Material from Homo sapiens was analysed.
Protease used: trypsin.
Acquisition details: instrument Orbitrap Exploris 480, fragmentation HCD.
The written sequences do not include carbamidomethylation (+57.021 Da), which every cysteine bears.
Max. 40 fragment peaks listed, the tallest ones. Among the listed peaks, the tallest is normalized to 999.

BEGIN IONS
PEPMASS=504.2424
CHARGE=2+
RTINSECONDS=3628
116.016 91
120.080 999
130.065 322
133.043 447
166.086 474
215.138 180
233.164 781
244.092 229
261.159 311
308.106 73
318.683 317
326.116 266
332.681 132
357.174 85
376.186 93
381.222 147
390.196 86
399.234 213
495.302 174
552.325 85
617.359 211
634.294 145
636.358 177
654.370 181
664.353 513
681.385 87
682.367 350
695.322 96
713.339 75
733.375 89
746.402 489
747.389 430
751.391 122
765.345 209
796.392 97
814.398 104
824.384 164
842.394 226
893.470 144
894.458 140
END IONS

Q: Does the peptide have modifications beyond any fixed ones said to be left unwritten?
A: Nope.

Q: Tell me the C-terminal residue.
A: It is phenylalanine (F).

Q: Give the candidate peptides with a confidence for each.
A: ELRPWCF, confident, 98%

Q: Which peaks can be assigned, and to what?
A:
166.086  y1+
326.116  y2+
765.345  y5+
399.234  b3+
682.367  b5+
842.394  b6+
308.106  y2-H2O+
381.222  b3-H2O+
664.353  b5-H2O+
332.681  b5-H2O++
824.384  b6-H2O+
215.138  a2+
654.370  a5+
814.398  a6+
120.080  Imm-F
133.043  Imm-C(cam)

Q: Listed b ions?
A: b3, b5 and b6.